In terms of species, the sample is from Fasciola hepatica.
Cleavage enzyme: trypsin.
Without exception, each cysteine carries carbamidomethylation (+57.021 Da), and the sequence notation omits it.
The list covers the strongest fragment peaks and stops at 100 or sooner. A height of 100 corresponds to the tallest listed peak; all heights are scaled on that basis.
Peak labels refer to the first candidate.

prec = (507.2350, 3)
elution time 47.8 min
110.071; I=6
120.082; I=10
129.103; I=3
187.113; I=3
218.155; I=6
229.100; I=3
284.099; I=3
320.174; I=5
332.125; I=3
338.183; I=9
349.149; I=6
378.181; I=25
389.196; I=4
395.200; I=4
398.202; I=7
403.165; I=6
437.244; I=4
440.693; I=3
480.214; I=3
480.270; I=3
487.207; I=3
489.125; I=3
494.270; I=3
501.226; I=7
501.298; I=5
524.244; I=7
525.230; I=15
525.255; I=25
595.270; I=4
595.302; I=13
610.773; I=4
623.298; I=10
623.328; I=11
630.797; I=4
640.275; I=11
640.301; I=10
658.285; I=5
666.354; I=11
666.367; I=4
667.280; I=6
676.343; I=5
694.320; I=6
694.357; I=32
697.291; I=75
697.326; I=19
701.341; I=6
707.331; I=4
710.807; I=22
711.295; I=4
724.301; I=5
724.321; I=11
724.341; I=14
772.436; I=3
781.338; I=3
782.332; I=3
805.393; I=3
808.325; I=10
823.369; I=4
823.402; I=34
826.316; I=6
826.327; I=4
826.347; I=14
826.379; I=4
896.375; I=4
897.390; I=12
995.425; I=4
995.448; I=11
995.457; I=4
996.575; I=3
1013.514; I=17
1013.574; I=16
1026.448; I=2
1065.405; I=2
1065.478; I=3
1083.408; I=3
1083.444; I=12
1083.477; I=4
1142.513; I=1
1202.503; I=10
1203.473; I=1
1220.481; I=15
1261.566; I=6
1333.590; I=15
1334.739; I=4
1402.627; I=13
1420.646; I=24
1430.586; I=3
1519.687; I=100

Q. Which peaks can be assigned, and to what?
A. 378.181 -> y3 | 525.255 -> y4 | 640.275 -> y5 | 697.291 -> y6 | 349.149 -> y6^2+ | 826.347 -> y7 | 897.390 -> y8 | 1083.444 -> y10 | 1220.481 -> y11 | 1333.590 -> y12 | 710.807 -> y13^2+ | 437.244 -> b4 | 494.270 -> b5 | 694.357 -> b7 | 823.402 -> b8 | 995.448 -> b10 | 1142.513 -> b11 | 129.103 -> y1-18 | 808.325 -> y7-18 | 1202.503 -> y11-18 | 1203.473 -> y11-17 | 658.285 -> y12-18^2+ | 1402.627 -> y13-18 | 676.343 -> b7-18 | 805.393 -> b8-18 | 666.354 -> a7 | 501.226 -> precursor-18^3+ | 1519.687 -> precursor | 320.174 -> int SLH-18 | 338.183 -> int SLH | 110.071 -> immonium H | 120.082 -> immonium F

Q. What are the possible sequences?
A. VSLHGEAEGDFCAK
Match confidence: 99%

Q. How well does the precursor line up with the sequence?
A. We calculate m/z 507.2330, so the error is +3.9 ppm.

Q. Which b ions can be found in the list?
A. b4, b5, b7, b8, b10 and b11.

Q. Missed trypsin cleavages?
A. No.

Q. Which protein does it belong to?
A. Carbonic anhydrase (D915_008291, A0A4E0R4A4), residues 103 to 116.